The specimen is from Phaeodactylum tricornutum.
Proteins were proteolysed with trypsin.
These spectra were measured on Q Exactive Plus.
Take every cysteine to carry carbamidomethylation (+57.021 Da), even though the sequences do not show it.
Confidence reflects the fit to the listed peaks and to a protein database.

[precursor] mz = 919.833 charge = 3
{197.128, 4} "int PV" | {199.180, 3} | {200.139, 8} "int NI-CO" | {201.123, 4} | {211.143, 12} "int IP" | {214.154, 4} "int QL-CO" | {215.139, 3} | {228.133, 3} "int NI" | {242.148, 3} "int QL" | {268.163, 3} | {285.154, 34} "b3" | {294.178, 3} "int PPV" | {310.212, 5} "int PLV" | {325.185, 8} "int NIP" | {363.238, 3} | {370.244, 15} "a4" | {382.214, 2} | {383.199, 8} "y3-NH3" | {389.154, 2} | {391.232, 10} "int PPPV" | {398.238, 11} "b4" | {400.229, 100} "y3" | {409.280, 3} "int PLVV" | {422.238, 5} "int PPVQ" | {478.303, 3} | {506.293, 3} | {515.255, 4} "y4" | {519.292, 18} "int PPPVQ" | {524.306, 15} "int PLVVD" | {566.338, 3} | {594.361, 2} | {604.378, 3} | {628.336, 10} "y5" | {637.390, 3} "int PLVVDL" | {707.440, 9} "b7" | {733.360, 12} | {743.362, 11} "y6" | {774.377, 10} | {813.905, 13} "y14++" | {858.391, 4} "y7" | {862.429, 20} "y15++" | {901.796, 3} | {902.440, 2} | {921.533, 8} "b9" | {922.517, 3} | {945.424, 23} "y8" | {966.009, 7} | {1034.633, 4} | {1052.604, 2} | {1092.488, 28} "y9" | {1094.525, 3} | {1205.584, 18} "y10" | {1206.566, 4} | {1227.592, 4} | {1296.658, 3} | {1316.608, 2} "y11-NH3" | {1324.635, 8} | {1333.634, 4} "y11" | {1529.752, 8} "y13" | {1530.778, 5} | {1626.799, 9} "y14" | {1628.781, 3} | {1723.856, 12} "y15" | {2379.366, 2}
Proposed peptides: {"VANIPLVVDLPPPVQLFSDDIDPQR": "secure"}
Elemental formula: C126H201N31O38 | Protein: Uncharacterized protein (PHATRDRAFT_49027, B7G989) | Protein positions: 296-320 | Taxon: Phaeodactylum tricornutum | Measured neutral mass: 2756.477 Da